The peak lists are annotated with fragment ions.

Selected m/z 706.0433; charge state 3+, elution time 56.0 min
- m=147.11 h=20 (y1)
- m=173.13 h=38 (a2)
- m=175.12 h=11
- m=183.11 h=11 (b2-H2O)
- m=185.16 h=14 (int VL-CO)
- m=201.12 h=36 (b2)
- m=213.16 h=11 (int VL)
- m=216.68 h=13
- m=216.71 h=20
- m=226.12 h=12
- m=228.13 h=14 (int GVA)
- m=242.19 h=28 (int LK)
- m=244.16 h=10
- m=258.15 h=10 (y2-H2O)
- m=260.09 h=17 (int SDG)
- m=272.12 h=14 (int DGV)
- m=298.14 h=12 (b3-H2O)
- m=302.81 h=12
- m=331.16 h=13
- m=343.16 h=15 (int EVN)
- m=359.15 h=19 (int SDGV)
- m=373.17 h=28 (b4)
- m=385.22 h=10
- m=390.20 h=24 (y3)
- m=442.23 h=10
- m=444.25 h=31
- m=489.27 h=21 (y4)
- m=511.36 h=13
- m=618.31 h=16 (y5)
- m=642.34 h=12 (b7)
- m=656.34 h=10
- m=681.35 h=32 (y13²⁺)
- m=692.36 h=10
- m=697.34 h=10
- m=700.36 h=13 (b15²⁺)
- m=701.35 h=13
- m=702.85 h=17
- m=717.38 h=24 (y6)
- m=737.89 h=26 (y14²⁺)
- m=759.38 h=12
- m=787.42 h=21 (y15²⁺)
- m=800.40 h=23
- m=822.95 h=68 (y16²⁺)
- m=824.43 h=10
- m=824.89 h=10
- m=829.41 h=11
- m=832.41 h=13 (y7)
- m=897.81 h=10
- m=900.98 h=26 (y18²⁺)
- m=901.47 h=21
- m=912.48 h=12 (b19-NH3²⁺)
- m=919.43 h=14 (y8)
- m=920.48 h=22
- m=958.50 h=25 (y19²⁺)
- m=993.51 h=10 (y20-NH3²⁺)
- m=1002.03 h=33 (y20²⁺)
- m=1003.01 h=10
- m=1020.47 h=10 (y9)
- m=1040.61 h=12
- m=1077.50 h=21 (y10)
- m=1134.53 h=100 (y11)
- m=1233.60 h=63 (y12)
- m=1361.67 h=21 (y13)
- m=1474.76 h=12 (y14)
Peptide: LSDGVAVLKVGGTSDVEVNEK, probability 99%
Molecular formula: C90H154N24O34; Calculated monoisotopic mass: 2115.1059 Da; Share of listed intensity explained: 72%; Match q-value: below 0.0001; Protein's organism: Mus musculus; Measured neutral mass: 2115.108 Da; Order taken from the database: N19-E20

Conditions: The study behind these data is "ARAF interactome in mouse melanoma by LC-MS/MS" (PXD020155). Sample from Mus musculus. Recorded for this sample: strain: NRAS-mutated mouse melanoma cells; material: cultured melanoma cells; medium: HAM F-12 with 10% fetal bovine serum; extract: anti-ARAF immunoprecipitation, on-bead tryptic digest. The peptides result from digestion with trypsin. The instrument was Q Exactive HF-X, and the fragmentation method was HCD.